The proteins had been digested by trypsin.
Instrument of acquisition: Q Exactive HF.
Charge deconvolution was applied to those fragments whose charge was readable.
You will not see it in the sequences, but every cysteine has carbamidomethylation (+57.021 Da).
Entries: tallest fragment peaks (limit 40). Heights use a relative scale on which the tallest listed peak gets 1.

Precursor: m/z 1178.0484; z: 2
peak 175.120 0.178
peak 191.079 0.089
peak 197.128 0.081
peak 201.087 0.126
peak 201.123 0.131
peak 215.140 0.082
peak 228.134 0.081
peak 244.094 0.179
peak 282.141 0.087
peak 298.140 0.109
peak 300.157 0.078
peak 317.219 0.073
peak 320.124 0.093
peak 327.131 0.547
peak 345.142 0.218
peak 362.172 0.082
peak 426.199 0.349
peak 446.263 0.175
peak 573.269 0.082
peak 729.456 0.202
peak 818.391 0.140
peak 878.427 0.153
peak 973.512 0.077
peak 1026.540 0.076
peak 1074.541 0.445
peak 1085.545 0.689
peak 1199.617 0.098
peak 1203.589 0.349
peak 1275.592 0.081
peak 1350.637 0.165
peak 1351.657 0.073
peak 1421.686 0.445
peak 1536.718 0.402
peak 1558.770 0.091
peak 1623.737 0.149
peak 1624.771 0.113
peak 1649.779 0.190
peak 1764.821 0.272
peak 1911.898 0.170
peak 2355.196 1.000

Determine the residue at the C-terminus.
Lysine (K)

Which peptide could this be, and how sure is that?
- DGATVFDLDAFDDEDGLIEAVK	0.99

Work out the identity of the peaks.
EA internal 201.087
TV internal 201.123
b3 244.094
LDA internal 300.157
y3 317.219
b4-H2O 327.131
b4 345.142
VFD internal 362.172
b5-H2O 426.199
y4 446.263
b6-H2O 573.269
y7 729.456
y9 973.512
y11 1203.589
y12 1350.637
y13 1421.686
y14 1536.718
y15 1649.779
y16 1764.821
y17 1911.898

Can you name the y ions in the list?
y3, y4, y7, y9, y11, y12, y13, y14, y15, y16 and y17.